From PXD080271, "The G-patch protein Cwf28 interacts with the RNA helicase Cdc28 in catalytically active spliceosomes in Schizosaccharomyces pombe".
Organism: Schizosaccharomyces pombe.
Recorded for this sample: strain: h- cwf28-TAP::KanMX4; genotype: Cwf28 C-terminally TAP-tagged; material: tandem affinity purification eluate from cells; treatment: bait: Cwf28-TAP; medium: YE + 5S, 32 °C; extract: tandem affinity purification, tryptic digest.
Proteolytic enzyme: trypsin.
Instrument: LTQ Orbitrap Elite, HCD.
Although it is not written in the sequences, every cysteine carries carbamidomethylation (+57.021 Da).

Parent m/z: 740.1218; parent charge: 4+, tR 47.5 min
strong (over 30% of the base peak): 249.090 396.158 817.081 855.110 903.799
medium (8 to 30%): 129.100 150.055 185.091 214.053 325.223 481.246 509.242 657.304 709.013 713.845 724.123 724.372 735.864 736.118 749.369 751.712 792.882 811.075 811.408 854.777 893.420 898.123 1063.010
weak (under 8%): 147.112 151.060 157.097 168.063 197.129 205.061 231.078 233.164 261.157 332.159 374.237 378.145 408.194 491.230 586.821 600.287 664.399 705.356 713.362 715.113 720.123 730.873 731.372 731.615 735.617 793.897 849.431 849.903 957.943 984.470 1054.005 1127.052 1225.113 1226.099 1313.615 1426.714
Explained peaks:
817.081 → y22^3+
903.799 → y24^3+
249.090 → b2
396.158 → b3
855.110 → y23^3+ M+1
1063.010 → y19^2+
509.242 → b4
854.777 → y23^3+
325.223 → internal-PVK
724.372 → y6-17
736.118 → precursor-17^4+ M+1
792.882 → y14^2+
724.123 → precursor-64^4+
749.369 → y13^2+
481.246 → a4
893.420 → y16^2+
713.845 → y12^2+
735.864 → precursor-17^4+
751.712 → y20^3+
657.304 → y11^2+
709.013 → y19^3+
185.091 → b2-64
849.903 → y15^2+
197.129 → internal-PV
957.943 → y17^2+
147.112 → y1
408.194 → internal-M[+15.9949]FL
731.372 → b13^2+ M+1
705.356 → b6
1225.113 → y22^2+
984.470 → y8
730.873 → b13^2+
491.230 → b4-18
231.078 → b2-18
735.617 → precursor-18^4+
378.145 → b3-18
1054.005 → y19-18^2+
1127.052 → y20^2+
1313.615 → y11
586.821 → b10^2+
600.287 → y10^2+
374.237 → y3
332.159 → b3-64
664.399 → internal-PVKPLE
Potential peptides:
- TM[+15.9949]FLPVKPLESNSALNSQNEHTEVQK (confidence 99%)
Mods: oxidation on M2; Chemical formula: C127H205N35O44S; Precursor mass error: -0.7 ppm; From protein: Pre-mRNA-splicing factor cwf28 (cwf28, O43031); Order taken from the database: T1-M2, P5-V6, P8-L9, S17-Q18, N19-E23, V24-Q25